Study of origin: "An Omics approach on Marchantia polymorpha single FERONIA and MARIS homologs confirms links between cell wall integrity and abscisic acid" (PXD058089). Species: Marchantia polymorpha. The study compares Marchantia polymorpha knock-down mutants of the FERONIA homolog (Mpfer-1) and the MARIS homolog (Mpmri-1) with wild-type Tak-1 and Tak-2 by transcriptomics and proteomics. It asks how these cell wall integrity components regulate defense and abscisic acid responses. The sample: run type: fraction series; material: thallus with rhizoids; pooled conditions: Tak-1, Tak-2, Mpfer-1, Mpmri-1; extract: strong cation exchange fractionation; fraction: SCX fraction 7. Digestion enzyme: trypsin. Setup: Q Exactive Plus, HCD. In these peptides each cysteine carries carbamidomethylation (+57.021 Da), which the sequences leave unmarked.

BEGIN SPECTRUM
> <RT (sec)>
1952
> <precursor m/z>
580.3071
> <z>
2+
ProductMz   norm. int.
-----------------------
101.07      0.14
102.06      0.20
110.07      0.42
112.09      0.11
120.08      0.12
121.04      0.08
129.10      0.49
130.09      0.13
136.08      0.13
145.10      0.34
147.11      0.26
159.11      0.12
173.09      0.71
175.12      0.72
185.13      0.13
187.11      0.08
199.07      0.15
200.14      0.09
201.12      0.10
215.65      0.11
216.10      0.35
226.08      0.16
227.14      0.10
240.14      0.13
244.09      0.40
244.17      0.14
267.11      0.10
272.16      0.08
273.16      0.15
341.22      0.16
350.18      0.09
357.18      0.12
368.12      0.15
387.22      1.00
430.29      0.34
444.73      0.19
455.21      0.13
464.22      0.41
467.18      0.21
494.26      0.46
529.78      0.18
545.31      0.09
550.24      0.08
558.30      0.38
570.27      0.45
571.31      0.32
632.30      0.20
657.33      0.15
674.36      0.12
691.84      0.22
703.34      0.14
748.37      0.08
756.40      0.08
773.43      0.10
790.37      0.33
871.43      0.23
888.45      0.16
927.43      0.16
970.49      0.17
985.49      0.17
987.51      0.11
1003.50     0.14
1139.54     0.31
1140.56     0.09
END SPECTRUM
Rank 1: TAVDVEDVRR
Confidence: 99%
Lower-ranked matches: -
PTMs: none
Elemental formula: C47H82N16O18
Monoisotopic mass: 1158.5993 Da
Mass error: +0.3 ppm
Intensity explained: 44%
Backbone bonds with an ion: 8 of 9
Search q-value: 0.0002
Order not fixed by the main ion series: V8-R9
Identified fragments: immonium E 102.06; immonium R-NH3 112.09; a2 145.10; b2 173.09; y1 175.12; a3 244.17; b3 272.16; y6^2 387.22; y3 430.29; y7^2 444.73; y8^2 494.26; y9^2 529.78; y4 545.31; precursor-H2O^2 571.31; y5-NH3 657.33; y5 674.36; y6-NH3 756.40; y6 773.43; y7-NH3 871.43; y7 888.45; y8-NH3 970.49; b9 985.49; y8 987.51